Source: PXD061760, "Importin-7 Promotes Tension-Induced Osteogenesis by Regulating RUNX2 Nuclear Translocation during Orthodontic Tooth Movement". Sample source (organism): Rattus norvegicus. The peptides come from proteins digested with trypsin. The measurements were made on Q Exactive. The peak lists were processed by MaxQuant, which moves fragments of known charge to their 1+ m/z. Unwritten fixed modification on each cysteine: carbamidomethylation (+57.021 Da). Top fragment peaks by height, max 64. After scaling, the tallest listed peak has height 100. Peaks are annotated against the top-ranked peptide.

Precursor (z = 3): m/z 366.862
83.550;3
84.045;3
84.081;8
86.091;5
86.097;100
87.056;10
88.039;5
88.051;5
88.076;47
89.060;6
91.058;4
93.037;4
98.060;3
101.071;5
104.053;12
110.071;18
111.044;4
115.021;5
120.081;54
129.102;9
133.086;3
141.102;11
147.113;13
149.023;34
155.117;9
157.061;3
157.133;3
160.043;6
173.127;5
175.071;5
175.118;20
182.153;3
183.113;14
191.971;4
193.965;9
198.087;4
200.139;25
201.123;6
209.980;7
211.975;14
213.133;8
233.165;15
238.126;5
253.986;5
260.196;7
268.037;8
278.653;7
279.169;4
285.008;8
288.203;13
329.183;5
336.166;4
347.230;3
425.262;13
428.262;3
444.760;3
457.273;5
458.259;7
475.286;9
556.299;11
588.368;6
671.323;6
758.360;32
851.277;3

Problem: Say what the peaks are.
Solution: y1 +R (175.12) | y2 +L (288.20) | y3 +H (425.26) | y3^2 (213.13) | y4 +M (556.30) | y4^2 (278.65) | y5 +D (671.32) | y5^2 (336.17) | y6 +S (758.36) | a1 (87.06) | a2 (200.14) | int LS-CO (173.13) | int LS-H2O (183.11) | int LS (201.12) | Imm-L/I (86.10) | Imm-D (88.04) | Imm-M (104.05) | Imm-H (110.07)

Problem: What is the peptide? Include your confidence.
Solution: NILSDMHLR [confident, 99%]

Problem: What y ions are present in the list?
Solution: y1, y2, y3, y4, y5 and y6.

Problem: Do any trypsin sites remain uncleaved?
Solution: No missed sites.

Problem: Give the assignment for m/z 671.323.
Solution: The ion y5 gives the peak at m/z 671.323; it corresponds to the last 5 residues (DMHLR), charge 1+.